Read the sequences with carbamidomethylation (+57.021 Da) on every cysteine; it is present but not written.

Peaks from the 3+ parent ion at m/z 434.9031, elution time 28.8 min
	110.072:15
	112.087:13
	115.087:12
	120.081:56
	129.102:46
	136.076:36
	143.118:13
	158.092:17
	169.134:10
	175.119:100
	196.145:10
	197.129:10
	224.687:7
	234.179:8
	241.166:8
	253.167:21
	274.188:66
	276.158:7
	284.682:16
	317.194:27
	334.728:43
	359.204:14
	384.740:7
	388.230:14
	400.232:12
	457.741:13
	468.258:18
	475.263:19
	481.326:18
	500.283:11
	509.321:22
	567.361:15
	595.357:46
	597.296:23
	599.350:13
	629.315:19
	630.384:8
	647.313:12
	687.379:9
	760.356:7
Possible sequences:
1) GVRPVFGDSAAAR | firm, 99%
Modifications: none
Intensity explained: 41%
Backbone bonds with an ion: 6 of 12
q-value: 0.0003
From protein: SpoIIE family protein phosphatase (OGH68_23625, A0ABY6IDY9)
Location: 180-192
Organism: Streptomyces peucetius
Observed mass: 1301.687 Da
Order taken from the database: G1-V5, G7-D8
Ion assignments: 112.09 -> R-NH3 immonium | 120.08 -> F immonium | 129.10 -> a2 | 158.09 -> y1-NH3 | 175.12 -> y1 | 317.19 -> y3 | 388.23 -> y4 | 475.26 -> y5 | 481.33 -> a5 | 509.32 -> b5 | 647.31 -> y7

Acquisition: Derived from Streptomyces peucetius subsp. caesius. enzyme=trypsin. Instrument: Q Exactive HF (fragmentation by HCD).